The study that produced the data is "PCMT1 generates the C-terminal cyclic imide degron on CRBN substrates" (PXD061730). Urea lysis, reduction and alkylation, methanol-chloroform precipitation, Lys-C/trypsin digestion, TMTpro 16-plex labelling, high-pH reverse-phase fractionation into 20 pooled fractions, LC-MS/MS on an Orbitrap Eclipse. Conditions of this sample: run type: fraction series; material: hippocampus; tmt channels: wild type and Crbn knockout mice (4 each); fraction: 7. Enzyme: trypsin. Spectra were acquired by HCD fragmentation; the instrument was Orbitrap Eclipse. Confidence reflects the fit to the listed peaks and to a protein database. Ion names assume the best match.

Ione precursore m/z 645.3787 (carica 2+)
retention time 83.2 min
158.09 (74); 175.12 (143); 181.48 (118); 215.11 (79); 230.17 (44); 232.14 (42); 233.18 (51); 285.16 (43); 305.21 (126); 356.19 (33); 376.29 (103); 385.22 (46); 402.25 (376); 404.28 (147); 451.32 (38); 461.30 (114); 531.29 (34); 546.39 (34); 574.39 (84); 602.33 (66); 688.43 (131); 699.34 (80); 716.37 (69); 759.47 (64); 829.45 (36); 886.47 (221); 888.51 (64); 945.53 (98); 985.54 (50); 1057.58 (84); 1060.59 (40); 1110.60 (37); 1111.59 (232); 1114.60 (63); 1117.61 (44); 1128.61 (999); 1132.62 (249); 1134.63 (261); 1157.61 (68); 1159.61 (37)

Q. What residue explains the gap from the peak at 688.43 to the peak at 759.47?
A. Gap of 71.04 observed, consistent with residue mass 71.04 for alanine (A).

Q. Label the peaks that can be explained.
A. y1 +R (175.12), y2 +G (232.14), y4 +GL (402.25), y5 +E (531.29), y6 +A (602.33), y7 +N (716.37), y8 +I (829.45), y9 +G (886.47), b1 +[TMTpro]-V (404.28), b2 +G (461.30), b3 +I (574.39), b4 +N (688.43), b5 +A (759.47), b6 +E (888.51), b7 +G (945.53), y1-NH3 (158.09), y2-NH3 (215.11), y4-NH3 (385.22), y7-NH3 (699.34), a1 (376.29), a3 (546.39), int. GIN (285.16), int. GINA (356.19), intact tag (305.21)

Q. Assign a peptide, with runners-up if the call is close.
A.
1) [TMTpro]-VGINAEGLGR: 99%

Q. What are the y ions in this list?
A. y1, y2, y4, y5, y6, y7, y8 and y9.

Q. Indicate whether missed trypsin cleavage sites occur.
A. Zero.

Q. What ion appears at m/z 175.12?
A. The ion at m/z 175.12 is y1, corresponding to the last residue (R), charge 1+.

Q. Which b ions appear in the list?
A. b1, b2, b3, b4, b5, b6 and b7.